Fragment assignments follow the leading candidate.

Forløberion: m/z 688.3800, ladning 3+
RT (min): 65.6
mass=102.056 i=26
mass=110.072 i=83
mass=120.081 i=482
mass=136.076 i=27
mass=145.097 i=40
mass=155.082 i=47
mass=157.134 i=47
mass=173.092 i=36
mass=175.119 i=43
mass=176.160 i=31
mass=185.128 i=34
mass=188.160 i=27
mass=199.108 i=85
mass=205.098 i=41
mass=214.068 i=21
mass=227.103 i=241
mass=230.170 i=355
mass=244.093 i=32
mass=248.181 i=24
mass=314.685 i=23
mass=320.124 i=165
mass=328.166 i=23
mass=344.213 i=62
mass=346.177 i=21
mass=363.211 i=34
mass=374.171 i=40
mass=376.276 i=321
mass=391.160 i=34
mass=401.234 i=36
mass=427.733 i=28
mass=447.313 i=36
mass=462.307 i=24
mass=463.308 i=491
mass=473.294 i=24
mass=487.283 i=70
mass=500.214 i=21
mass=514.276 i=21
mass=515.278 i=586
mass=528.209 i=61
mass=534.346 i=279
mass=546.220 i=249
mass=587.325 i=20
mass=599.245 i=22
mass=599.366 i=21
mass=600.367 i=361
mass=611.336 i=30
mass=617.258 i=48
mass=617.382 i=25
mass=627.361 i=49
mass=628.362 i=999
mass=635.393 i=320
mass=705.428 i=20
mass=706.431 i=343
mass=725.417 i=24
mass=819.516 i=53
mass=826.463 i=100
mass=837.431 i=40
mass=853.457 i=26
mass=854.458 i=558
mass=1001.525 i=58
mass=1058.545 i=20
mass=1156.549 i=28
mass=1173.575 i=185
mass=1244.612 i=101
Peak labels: 376.28 -> y1; 463.31 -> y2; 534.35 -> y3; 635.39 -> y4; 706.43 -> y5; 819.52 -> y6; 344.21 -> b1; 401.23 -> b2; 515.28 -> b3; 628.36 -> b4; 725.42 -> b5; 854.46 -> b6; 1001.53 -> b7; 1058.55 -> b8; 1173.58 -> b9; 1244.61 -> b10; 617.38 -> y4-H2O; 611.34 -> b4-NH3; 837.43 -> b6-NH3; 1156.55 -> b9-NH3; 487.28 -> a3; 600.37 -> a4; 826.46 -> a6; 145.10 -> internal AT-CO; 155.08 -> internal AT-H2O; 157.13 -> internal AI-CO; 173.09 -> internal AT; 185.13 -> internal AI; 199.11 -> internal PE-CO; 205.10 -> internal FG; 227.10 -> internal PE; 244.09 -> internal GDA; 320.12 -> internal FGD; 374.17 -> internal PEF; 391.16 -> internal FGDA; 546.22 -> internal PEFGD; 617.26 -> internal PEFGDA; 102.06 -> E immonium; 120.08 -> F immonium; 230.17 -> cleaved tag
Best hit: [TMT6plex]-NGNLPEFGDAIATASK[TMT6plex], probability 99%
Mods: a TMT 6/10/11-plex tag on the N-terminus and a TMT 6/10/11-plex tag on K16
Molecular formula: C85[13C]8H149N21[15N]2O29
Theoretical neutral mass: 2062.1101 Da
Precursor mass error: +3.9 ppm
Intensity explained: 91%
Species: Mus musculus
Measured neutral mass: 2062.118 Da

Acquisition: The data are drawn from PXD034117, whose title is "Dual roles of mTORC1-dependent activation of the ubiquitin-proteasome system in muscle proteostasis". The sample was sourced from Mus musculus. Digested with trypsin. Instrument used: Q Exactive HF.